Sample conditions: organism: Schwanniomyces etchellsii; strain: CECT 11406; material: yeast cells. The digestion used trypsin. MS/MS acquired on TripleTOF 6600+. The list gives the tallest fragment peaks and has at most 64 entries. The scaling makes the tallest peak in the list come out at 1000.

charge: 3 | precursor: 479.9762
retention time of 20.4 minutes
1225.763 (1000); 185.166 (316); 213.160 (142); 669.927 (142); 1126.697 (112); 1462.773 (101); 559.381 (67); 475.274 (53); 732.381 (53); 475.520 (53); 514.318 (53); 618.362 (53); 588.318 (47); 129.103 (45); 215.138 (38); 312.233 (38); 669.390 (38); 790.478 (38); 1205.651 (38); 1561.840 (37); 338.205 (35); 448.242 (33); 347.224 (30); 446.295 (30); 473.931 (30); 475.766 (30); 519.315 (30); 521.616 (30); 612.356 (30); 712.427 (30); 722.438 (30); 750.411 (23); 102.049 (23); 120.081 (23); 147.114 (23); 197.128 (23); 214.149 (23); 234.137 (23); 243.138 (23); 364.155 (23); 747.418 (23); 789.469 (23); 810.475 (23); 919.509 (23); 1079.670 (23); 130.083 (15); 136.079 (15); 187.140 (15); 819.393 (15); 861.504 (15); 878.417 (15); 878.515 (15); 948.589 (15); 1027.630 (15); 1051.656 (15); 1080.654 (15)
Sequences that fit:
- VIVVSNRLPVTIK | 80%
- VLVVSNRIPVTIK | 10%
The I/L forms fit the peaks equally well.
Measured neutral mass: 1436.907 Da
Annotated peaks (best match):
mz,ion
129.103,y1-18
147.114,y1
185.166,a2
197.128,int PV
213.160,b2
215.138,int TI
312.233,b3
514.318,y9(2+)
669.927,y12(2+)
1027.630,y9
1126.697,y10
1225.763,y11